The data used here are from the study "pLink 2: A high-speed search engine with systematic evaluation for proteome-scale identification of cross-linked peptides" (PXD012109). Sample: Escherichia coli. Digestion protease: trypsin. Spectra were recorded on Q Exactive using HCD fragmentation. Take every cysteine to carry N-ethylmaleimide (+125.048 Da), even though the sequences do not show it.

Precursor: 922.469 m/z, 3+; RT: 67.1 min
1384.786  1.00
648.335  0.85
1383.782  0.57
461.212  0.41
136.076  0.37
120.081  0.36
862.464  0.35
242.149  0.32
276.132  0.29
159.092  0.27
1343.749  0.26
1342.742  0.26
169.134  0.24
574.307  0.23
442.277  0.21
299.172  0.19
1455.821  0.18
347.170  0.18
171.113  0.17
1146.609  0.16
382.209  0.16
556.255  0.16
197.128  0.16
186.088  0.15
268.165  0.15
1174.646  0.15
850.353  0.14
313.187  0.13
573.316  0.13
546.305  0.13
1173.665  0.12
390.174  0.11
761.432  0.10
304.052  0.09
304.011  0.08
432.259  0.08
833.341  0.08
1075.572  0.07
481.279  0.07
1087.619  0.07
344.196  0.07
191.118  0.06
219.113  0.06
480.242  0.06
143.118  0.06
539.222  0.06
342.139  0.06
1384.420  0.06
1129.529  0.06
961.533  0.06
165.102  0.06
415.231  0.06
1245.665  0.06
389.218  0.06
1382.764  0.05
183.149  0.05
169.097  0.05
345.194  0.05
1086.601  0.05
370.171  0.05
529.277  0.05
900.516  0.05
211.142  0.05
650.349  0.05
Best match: FQNAIPTGNWMYPVANVTLPAGFEK - confident, 99%
Matched intensity: 49%
Source protein: Thiamine-binding periplasmic protein (thiB, P31550)
Location: 271-295
Organism: Escherichia coli
Specificity: one end was not made by the enzyme
Residues whose order the peaks leave open: F1-Q2, P6-W10, M11-Y12, P20-A21, G22-K25
Fragment assignments:
120.081 imm F
136.076 imm Y
159.092 imm W
268.165 internal PVA
276.132 b2
299.172 internal NAI
370.171 internal PTGN
382.209 internal PVAN
390.174 b3
461.212 b4
480.242 y4
481.279 y9 2+
529.277 y10-H2O 2+
546.305 a5
574.307 b5
648.335 y6
761.432 y7
862.464 y8
961.533 y9
1075.572 y10
1129.529 b10
1146.609 y11
1245.665 y12
1342.742 y13
1343.749 y13 13C